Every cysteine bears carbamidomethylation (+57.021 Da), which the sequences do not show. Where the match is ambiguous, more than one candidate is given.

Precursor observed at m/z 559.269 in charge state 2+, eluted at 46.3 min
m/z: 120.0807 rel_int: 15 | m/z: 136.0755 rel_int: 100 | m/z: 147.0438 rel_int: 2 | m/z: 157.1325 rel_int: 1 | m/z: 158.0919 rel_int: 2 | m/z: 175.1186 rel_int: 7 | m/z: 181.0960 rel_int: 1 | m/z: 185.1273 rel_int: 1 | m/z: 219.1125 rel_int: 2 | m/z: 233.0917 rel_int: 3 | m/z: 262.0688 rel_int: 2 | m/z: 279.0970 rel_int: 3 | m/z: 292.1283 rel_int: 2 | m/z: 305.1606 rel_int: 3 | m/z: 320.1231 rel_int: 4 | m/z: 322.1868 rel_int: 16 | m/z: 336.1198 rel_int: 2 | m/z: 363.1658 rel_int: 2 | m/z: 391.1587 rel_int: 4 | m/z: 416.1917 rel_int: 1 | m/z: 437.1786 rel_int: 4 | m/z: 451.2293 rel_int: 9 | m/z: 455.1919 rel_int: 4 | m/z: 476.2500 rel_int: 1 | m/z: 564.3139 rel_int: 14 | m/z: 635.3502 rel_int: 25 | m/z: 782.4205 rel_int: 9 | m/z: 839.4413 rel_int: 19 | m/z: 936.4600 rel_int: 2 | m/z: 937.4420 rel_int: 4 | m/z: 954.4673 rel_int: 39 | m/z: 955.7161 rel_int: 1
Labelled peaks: 175.1186 = y1; 322.1868 = y2; 451.2293 = y3; 564.3139 = y4; 635.3502 = y5; 782.4205 = y6; 839.4413 = y7; 954.4673 = y8; 279.0970 = b2; 336.1198 = b3; 158.0919 = y1-NH3; 305.1606 = y2-NH3; 936.4600 = y8-H2O; 937.4420 = y8-NH3; 262.0688 = b2-NH3; 157.1325 = internal AI-CO; 185.1273 = internal AI; 219.1125 = internal FA; 320.1231 = internal N(+0.98)GF; 391.1587 = internal N(+0.98)GFA; 120.0807 = imm F; 136.0755 = imm Y
Call: YN(+0.98)GFAIEFR 99%
PTMs: deamidation on N2 | Calculated monoisotopic mass: 1116.5240 Da | Matched intensity: 93% | Protein match: Biotin carboxylase (lpg2664, Q5ZS55) | Residues: 329-337 | Species: Legionella pneumophila | Precursor neutral mass: 1116.523 Da | Order not fixed by the main ion series: none

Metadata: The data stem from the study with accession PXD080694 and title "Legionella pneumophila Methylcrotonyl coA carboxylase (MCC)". Species in the dataset: Legionella pneumophila subsp. pneumophila and Legionella pneumophila subsp. pneumophila str. Philadelphia 1. Experimental condition: strain: Philadelphia 1 (ATCC 33152); extract: StrepXT affinity purification, SDS-PAGE gel band. Protease used: trypsin. Run on Orbitrap Exploris 240.